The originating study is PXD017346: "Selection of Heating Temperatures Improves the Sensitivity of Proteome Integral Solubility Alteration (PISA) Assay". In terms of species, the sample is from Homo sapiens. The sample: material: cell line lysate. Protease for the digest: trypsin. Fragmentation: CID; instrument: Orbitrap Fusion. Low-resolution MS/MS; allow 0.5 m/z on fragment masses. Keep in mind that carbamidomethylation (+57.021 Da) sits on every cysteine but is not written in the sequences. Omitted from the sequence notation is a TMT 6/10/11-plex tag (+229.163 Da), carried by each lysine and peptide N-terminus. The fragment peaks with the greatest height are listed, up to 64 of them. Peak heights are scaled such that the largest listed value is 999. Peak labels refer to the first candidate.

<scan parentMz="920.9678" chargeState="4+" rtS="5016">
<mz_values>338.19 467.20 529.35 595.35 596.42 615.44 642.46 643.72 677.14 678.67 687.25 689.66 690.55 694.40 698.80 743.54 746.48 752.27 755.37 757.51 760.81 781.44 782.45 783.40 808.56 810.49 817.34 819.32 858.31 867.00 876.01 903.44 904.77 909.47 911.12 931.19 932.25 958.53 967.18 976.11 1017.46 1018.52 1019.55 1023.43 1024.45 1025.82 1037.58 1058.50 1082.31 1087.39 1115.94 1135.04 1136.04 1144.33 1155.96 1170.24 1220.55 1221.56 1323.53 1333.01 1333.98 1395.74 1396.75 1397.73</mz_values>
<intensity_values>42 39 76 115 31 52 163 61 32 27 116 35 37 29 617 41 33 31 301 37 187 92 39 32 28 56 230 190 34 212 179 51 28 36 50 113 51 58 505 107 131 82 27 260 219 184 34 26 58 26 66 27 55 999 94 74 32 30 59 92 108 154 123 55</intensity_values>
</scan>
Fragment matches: 338.19 -> y2, 467.20 -> y3, 529.35 -> b3, 595.35 -> y4, 596.42 -> y4 isotope, 642.46 -> b4, 694.40 -> y5, 698.80 -> y11++, 743.54 -> b5, 755.37 -> y12++, 781.44 -> y6, 782.45 -> y6 isotope, 903.44 -> b6, 909.47 -> y7, 911.12 -> y15++, 931.19 -> b14++, 1017.46 -> b7, 1018.52 -> b7 isotope, 1023.43 -> b16++, 1037.58 -> y8, 1333.01 -> y22++, 1395.74 -> y11, 1396.75 -> y11 isotope
Call: DAIITCNPEEFIVEALQLPNFQQSVQEYR
Reliability: 0.99
Other contenders: none
Mods: only the fixed ones
Elemental formula: C161[13C]4H255N40[15N]O52S
Calculated monoisotopic mass: 3679.8395 Da
Error: +0.7 ppm
Share of listed intensity explained: 38%
Bonds covered: 16 of 28
Precursor neutral mass: 3679.842 Da
Order not shown by the fragments: D1-I3, P8-E14, A15-L16, P19-F21, Y28-R29